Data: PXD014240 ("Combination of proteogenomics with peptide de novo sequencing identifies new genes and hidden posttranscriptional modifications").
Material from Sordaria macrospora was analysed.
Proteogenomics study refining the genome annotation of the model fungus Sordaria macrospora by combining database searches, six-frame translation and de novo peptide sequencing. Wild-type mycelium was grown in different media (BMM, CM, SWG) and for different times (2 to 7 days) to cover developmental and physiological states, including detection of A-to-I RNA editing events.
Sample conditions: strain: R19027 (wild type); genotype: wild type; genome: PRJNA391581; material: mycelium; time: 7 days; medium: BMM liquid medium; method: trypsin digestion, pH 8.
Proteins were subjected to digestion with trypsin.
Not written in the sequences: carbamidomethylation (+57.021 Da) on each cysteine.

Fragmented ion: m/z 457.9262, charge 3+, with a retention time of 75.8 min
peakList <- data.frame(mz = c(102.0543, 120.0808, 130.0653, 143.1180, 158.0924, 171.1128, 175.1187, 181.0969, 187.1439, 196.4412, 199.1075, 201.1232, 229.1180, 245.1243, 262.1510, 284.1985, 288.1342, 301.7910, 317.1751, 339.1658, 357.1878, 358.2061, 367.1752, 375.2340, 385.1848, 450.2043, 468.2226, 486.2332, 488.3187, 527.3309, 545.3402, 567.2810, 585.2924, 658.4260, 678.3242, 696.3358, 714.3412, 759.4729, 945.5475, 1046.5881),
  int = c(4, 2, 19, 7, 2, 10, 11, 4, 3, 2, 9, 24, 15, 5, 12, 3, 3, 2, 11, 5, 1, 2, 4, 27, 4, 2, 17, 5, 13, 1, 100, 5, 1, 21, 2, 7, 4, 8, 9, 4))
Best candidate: VEPTWTLGLLSR
Chance of being right: 99%
Formula: C63H102N16O18
Precursor error: +0.7 ppm
Explained intensity: 82%
Cleavages seen: 10 of 11
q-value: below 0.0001
Ion assignments:
imm. E: 102.05
internal-LG-CO: 143.12
y(1)-NH3: 158.09
internal-LG: 171.11
y(1): 175.12
internal-PT-H2O: 181.10
internal-PT: 199.11
a(2): 201.12
b(2): 229.12
y(2)-NH3: 245.12
y(2): 262.15
internal-LGL: 284.20
internal-TW: 288.13
y(3)-NH3: 358.21
internal-PTW-H2O: 367.18
y(3): 375.23
internal-PTW: 385.18
internal-PTWT: 486.23
y(4): 488.32
y(5)-H2O: 527.33
y(5): 545.34
y(6): 658.43
b(6)-H2O: 696.34
b(6): 714.34
y(7): 759.47
y(8): 945.55
y(9): 1046.59